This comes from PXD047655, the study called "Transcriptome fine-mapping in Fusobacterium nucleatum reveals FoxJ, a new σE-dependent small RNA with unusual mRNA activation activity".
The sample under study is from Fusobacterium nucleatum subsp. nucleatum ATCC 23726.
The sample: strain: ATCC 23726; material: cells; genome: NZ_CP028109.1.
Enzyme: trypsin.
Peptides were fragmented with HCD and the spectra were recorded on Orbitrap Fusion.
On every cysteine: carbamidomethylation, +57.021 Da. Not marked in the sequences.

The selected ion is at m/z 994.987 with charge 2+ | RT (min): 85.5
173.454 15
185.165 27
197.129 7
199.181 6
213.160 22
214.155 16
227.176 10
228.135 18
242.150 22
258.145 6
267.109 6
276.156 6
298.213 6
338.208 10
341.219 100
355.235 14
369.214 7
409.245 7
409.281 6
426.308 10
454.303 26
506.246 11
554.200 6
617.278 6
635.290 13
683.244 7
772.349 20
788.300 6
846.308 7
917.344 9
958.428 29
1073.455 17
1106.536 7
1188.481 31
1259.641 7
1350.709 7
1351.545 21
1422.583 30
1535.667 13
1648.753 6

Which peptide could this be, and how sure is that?
LVQLIAYN(deam)DWHETEEK, 99%

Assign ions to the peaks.
y2 = 276.156; y4 = 506.246; y5 = 635.290; y6 = 772.349; y7 = 958.428; y8 = 1073.455; y9 = 1188.481; y10 = 1351.545; y11 = 1422.583; y12 = 1535.667; y13 = 1648.753; b2 = 213.160; b3 = 341.219; b4 = 454.303; y2-H2O = 258.145; y5-H2O = 617.278; a2 = 185.165; a4 = 426.308; internal LI-CO = 199.181; internal QL-CO = 214.155; internal LI = 227.176; internal VQ = 228.135; internal QL = 242.150; internal HE = 267.109; internal LIA = 298.213; internal QLI = 355.235; internal N(deam)DWH = 554.200

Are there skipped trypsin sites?
None present.